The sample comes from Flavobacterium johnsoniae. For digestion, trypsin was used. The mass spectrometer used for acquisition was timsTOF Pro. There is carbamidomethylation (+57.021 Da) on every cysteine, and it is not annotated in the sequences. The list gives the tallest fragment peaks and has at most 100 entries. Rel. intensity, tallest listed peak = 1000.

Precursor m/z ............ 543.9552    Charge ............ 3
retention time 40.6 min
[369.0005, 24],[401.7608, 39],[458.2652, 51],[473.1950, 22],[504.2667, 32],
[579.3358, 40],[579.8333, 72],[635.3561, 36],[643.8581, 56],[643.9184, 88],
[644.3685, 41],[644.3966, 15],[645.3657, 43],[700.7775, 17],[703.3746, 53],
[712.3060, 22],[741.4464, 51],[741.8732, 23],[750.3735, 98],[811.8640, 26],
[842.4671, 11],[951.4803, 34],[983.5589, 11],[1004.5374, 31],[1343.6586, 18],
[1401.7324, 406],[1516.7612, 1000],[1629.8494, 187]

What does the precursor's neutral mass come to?
Take the m/z, subtract 1.00728, multiply what remains by 3, and you get 1628.844 Da.

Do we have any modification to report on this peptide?
No, none to report.

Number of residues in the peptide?
It has 13 residues.

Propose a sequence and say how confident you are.
IDDEEIDRDIIKR
Certainty: firm, 99%

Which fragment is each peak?
579.34 y(9)^2 | 643.86 y(10)^2 +E | 1401.73 y(11) +D | 1516.76 y(12) +D | 750.37 y(12)-NH3^2 | 1629.85 p

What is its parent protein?
Threonine/homoserine/homoserine lactone efflux protein (SAMN05444388_101929, A0A1M5HMX6), residues 98 to 110; it is shared, with other genes numbering 1.

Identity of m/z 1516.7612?
The peak at m/z 1516.7612 belongs to y(12), i.e. the last 12 residues (DDEEIDRDIIKR), charge 1+.

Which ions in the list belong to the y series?
y9, y10, y11 and y12.

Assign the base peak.
The peak at m/z 1516.7612 is assigned to y(12), which represents the last 12 residues (DDEEIDRDIIKR), charge 1+.